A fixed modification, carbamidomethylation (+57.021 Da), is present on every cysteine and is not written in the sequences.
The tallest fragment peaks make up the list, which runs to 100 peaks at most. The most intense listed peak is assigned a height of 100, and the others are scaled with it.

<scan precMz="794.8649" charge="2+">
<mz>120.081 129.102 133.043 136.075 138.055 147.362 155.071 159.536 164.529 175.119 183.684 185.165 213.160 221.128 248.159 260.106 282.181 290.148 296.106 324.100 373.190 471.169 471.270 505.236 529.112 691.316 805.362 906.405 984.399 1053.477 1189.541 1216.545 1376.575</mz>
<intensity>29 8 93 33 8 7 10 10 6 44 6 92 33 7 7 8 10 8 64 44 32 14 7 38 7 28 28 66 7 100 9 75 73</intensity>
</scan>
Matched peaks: 120.081 (immonium F), 133.043 (immonium C(cam)), 136.075 (immonium Y), 175.119 (y1), 185.165 (a2), 213.160 (b2), 260.106 (internal VC), 290.148 (y2), 296.106 (internal CY-CO), 324.100 (internal CY), 373.190 (b3), 471.169 (internal CYF), 505.236 (y4), 691.316 (y5), 805.362 (y6), 906.405 (y7), 1053.477 (y8), 1216.545 (y9), 1376.575 (y10)
Suggested sequence: LVCYFTNWSQDR (almost certain)
Molecular formula: C71H101N19O21S
Theoretical neutral mass: 1587.7140 Da
Precursor mass error: +0.8 ppm
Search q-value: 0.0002
Measured neutral mass: 1587.715 Da
Order not shown by the fragments: L1-V2, S9-Q10

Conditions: The sample is from Homo sapiens. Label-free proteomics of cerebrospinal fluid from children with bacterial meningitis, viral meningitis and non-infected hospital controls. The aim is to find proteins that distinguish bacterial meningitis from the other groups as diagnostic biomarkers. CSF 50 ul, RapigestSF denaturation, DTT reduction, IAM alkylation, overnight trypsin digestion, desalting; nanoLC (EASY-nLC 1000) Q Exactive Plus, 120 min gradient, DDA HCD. Sample conditions: material: cerebrospinal fluid. Protease used: trypsin. The software merged each recognised isotope cluster into one peak at charge 1.